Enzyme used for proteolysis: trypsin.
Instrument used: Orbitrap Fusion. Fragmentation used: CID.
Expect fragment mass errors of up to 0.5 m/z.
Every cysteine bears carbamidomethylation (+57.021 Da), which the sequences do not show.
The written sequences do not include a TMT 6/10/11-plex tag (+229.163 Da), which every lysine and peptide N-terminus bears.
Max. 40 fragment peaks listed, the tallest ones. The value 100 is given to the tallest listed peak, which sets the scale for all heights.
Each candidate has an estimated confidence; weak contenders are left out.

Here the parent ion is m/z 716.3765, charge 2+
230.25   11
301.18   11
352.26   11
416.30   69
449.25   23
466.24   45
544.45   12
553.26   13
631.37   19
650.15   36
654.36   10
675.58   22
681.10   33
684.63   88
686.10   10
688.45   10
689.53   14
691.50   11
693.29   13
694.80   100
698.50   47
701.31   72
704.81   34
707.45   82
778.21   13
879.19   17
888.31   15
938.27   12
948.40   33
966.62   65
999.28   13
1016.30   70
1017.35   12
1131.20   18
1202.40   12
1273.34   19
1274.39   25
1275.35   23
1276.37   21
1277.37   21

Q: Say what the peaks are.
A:
mz,ion
466.24,y(4)
553.26,y(5) +S
654.36,y(6) +T
888.31,y(8) +SF
1016.30,y(9) +Q
301.18,b(1) +A
416.30,b(2) +D
544.45,b(3) +Q
631.37,b(4) +S
778.21,b(5) +F
879.19,b(6) +T
966.62,b(7) +S
352.26,y(3)-NH3
449.25,y(4)-NH3
948.40,b(7)-H2O
707.45,prec-H2O++
1017.35,y(9) M+1

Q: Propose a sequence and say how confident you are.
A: ADQSFTSPPPR (0.99)

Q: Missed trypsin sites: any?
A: No missed cleavages.

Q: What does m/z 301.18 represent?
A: The ion b(1) accounts for m/z 301.18: the first residue (A), charge 1+.

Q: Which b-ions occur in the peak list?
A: b1, b2, b3, b4, b5, b6 and b7.

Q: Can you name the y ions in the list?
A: y4, y5, y6, y8 and y9.